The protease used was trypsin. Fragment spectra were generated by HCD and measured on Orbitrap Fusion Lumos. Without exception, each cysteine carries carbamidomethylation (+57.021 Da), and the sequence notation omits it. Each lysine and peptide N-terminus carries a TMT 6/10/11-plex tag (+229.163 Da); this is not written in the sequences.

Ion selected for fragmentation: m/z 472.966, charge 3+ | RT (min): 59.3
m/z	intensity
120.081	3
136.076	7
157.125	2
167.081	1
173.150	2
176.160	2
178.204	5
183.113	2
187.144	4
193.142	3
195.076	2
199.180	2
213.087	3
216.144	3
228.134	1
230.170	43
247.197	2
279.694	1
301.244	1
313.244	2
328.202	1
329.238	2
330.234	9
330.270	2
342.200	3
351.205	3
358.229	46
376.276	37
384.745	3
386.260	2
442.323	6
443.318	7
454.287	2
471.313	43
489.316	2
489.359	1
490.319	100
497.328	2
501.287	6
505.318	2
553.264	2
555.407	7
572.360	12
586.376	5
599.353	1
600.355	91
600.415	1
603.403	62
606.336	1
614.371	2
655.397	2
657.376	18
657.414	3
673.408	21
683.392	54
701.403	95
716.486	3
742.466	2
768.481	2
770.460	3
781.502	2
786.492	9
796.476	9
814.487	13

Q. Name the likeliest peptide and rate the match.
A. QLETILNK [99%]

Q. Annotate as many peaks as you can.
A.
  490.319 y2
  701.403 b4
  600.355 b3
  603.403 y3
  683.392 b4-18
  358.229 b1
  471.313 b2
  230.170 intact tag
  376.276 y1
  673.408 a4
  814.487 b5
  572.360 a3
  330.234 a1
  796.476 b5-18
  786.492 a5
  443.318 a2
  586.376 y3-17
  716.486 y4
  454.287 b2-17
  228.134 int(LN)

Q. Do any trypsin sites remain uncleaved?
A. Zero.

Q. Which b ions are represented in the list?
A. b1, b2, b3, b4 and b5.

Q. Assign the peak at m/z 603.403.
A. The m/z 603.403 peak is y3, meaning the last 3 residues (LNK), charge 1+.

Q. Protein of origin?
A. 3-alpha-hydroxysteroid dehydrogenase type 1 (Akr1c14, Q91WT7), residues 172 to 179.